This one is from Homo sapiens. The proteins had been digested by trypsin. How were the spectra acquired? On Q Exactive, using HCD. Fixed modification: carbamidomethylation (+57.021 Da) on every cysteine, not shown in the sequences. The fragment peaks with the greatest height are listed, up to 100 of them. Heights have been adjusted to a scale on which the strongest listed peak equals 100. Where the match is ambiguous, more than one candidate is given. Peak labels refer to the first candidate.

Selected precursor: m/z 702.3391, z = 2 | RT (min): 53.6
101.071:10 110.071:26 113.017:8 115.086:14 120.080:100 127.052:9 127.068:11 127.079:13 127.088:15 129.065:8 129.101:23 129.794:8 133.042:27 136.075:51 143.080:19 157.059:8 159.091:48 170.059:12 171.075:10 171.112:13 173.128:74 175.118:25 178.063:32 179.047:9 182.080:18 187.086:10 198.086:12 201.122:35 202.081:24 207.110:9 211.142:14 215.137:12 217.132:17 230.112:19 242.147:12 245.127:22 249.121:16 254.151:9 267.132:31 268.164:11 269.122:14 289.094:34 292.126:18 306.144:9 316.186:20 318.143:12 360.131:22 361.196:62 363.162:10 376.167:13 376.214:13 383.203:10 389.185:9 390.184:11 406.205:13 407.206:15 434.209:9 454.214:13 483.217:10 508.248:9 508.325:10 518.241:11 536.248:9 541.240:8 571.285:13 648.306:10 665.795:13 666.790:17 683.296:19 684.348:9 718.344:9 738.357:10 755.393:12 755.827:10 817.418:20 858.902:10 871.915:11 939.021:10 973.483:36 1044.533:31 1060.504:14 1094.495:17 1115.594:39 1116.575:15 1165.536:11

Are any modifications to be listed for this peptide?
None to report.

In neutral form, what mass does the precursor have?
1402.664 Da, found by subtracting 1.00728 from the m/z and multiplying the difference by 2.

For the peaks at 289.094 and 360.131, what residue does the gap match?
The distance between the peaks is 71.037, which fits the residue mass of alanine (A), 71.037.

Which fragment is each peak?
y1 +R at 175.118 | y2 +W at 361.196 | y5 +IED at 718.344 | y6 +V at 817.418 | y9 +AGV at 1044.533 | y10 +A at 1115.594 | b2 +CQ at 289.094 | b3 +A at 360.131 | a1 at 133.042 | imm(Q) at 101.071 | imm(W) at 159.091

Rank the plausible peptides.
CQAAGVVIEDWR
Posterior probability: 99%

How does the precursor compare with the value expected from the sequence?
The theoretical m/z is 702.3404, which gives an error of -1.9 ppm.

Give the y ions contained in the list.
y1, y2, y5, y6, y9 and y10.